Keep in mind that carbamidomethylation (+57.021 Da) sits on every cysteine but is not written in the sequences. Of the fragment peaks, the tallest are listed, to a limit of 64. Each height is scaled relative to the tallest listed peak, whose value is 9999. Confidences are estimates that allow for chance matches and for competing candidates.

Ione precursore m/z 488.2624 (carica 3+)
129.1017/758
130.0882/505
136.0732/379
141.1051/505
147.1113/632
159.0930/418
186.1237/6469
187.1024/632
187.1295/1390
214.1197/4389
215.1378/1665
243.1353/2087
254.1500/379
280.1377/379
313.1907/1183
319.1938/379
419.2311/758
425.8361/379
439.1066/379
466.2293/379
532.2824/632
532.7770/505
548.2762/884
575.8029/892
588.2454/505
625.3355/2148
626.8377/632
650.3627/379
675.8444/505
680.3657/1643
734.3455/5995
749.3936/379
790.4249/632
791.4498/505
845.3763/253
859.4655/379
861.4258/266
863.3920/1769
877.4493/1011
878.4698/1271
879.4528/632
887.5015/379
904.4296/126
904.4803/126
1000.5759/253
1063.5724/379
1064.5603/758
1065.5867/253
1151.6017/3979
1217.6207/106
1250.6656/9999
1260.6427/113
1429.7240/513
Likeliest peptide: NVVSSVSDVKEATK
Confidence in the match: almost certain
Could also be: n/a
PTMs: none
Formula: C61H107N17O24
Theoretical neutral mass: 1461.7675 Da
Error: -1.4 ppm
Explained intensity: 35%
Bond coverage: 7 of 13
Measured neutral mass: 1461.765 Da
Labelled peaks: a2 (186.1237), b2 (214.1197), y12^2+ (625.3355), a2 isotope (187.1295), b3 (313.1907), y8 (877.4493), y11^2+ (575.8029), y1-H2O (129.1017), y1 (147.1113), y10^2+ (532.2824), y7 (790.4249), y1-NH3 (130.0882), y3 (319.1938), y8-H2O (859.4655), y10 (1063.5724)

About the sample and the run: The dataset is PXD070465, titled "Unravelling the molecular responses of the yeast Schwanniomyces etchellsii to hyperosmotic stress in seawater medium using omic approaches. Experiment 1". Conditions of this sample: organism: Schwanniomyces etchellsii; strain: CECT 11406; material: yeast cells. The proteins were cleaved with trypsin. The measurements were made on TripleTOF 6600+.